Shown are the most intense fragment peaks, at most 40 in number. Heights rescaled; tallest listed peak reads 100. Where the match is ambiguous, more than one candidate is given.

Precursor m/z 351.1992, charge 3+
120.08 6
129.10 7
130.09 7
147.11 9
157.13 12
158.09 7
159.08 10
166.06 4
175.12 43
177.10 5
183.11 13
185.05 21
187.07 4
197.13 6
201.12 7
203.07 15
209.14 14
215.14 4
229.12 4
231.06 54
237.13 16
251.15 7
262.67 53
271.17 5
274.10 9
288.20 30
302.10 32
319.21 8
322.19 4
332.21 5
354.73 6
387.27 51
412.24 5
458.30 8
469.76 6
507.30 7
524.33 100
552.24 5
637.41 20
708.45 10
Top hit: LDDAIHVLR
ID confidence: near certain, 99%
PTMs: none
Precursor error: -6.1 ppm
Matched intensity: 81%
Bonds covered: 8 of 8
Precursor neutral mass: 1050.576 Da
Order not fixed by the main ion series: none
Fragment ions: {"y4": 524.33, "internal DD": 231.06, "y4^2": 262.67, "y3": 387.27, "y1": 175.12, "internal DDA": 302.10, "y2": 288.20, "y5": 637.41, "internal HV": 237.13, "internal DD-CO": 203.07, "internal HV-CO": 209.14, "internal DA-CO": 159.08, "y6": 708.45, "y5^2": 319.21, "internal IH": 251.15, "y1-NH3": 158.09, "y4-NH3": 507.30, "a2": 201.12, "y6^2": 354.73, "y8^2": 469.76, "y2-NH3": 271.17, "y7^2": 412.24, "b2": 229.12, "internal AIH": 322.19, "internal DA": 187.07}

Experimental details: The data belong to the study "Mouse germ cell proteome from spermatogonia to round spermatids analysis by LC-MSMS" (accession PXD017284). The biological source of the sample is Mus musculus. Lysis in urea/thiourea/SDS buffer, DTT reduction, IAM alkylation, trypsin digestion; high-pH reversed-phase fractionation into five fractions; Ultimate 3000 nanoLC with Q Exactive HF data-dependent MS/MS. The sample: material: male germ cells; fraction: fraction 1. Proteins were cut into peptides with trypsin. Instrument = Q Exactive HF; fragmentation = HCD.